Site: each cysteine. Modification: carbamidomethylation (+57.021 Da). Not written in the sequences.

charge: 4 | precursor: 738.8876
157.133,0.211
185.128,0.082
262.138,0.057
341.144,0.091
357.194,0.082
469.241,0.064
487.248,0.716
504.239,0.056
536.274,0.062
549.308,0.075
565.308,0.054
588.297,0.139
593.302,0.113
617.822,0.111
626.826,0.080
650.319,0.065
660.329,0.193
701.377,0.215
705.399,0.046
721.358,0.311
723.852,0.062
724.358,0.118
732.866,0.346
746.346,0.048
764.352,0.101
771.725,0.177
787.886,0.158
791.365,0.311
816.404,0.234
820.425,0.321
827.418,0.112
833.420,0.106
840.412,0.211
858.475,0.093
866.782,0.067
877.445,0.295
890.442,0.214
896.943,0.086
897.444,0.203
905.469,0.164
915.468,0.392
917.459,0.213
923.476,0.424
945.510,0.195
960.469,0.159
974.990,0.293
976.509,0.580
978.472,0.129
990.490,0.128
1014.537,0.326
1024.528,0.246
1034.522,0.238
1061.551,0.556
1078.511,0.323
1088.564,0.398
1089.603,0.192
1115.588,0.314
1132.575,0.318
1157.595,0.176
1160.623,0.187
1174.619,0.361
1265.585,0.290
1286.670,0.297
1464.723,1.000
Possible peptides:
  ALGDVLAHQVGVISQPDHTVVDLTPQDK, 99%
PTMs: none
Error: -4.7 ppm
Matched intensity: 56%
Backbone bonds with an ion: 18 of 27
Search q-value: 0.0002
Source protein: PPM-type phosphatase domain-containing protein (PPAR00522_LOCUS8103, A0A7S0YI47)
Residues: 341-368
Residues whose order the peaks leave open: A1-L2, G3-A7, S14-Q15, P16-D17, P25-Q26, D27-K28
What each peak is: 157.133 (a2), 185.128 (b2), 262.138 (y2), 341.144 (int QPD), 469.241 (y4-H2O), 487.248 (y4), 588.297 (y5), 617.822 (y11-H2O++), 626.826 (y11++), 701.377 (y6), 723.852 (y13-H2O++), 724.358 (y13-NH3++), 732.866 (y13++), 771.725 (y21+++), 787.886 (y14-H2O++), 816.404 (y7), 840.412 (y15++), 896.943 (y16++), 905.469 (b9), 915.468 (y8), 923.476 (y26+++), 974.990 (y18++), 1014.537 (y9), 1024.528 (y19++), 1061.551 (b11), 1088.564 (y20++), 1115.588 (y10), 1160.623 (b12), 1174.619 (b23-NH3++), 1464.723 (y13)

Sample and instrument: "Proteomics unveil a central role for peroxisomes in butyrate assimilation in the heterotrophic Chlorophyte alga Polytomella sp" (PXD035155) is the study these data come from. Sample from Polytomella sp. SAG 198.80. Sample details: strain: SAG 198.80; material: cells; medium: HAP medium with acetate (1 gC/L); time: exponential growth phase. The proteins had been digested by trypsin. MS/MS acquired on Q Exactive HF.